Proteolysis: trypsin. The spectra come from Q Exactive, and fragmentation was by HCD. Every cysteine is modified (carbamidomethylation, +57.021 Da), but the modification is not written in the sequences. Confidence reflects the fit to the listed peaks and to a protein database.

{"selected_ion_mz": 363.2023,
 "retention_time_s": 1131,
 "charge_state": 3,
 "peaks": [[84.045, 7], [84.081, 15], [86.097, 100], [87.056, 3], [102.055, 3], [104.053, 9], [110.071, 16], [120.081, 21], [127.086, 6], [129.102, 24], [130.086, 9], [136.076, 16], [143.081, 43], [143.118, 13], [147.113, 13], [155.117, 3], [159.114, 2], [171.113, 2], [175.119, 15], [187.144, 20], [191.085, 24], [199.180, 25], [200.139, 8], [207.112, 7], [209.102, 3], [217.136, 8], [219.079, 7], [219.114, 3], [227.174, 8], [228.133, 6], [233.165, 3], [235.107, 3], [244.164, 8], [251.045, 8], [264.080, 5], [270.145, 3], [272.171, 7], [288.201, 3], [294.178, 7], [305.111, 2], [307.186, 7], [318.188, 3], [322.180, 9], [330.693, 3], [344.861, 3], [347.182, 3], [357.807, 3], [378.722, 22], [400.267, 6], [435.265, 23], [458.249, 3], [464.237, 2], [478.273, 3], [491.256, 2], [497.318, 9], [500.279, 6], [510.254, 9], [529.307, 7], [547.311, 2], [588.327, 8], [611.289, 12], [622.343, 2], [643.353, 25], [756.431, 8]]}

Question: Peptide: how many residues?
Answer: 9 residues in total.

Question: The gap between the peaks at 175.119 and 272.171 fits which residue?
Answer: Gap 97.052: proline (P), residue mass 97.053.

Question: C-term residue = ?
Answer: It is arginine (R).

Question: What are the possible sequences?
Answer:
  SMLLNEKPR (99%)

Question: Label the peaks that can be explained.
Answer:
175.119	y1
272.171	y2
400.267	y3
529.307	y4
643.353	y5
322.180	y5(2+)
756.431	y6
378.722	y6(2+)
435.265	y7(2+)
219.079	b2
191.085	a2
84.045	immonium E-H2O
84.081	immonium K-NH3
86.097	immonium L/I
87.056	immonium N
102.055	immonium E
104.053	immonium M

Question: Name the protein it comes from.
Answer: 2-hydroxyacyl-CoA lyase (PSYICH_LOCUS10580, A0A9P0D4C9), residues 397 to 405.

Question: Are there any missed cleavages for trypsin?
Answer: No, none.

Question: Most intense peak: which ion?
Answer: The identity of the m/z 86.097 peak is immonium L/I: the immonium ion of leucine or isoleucine.

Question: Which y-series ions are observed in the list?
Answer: y1, y2, y3, y4, y5, y6 and y7.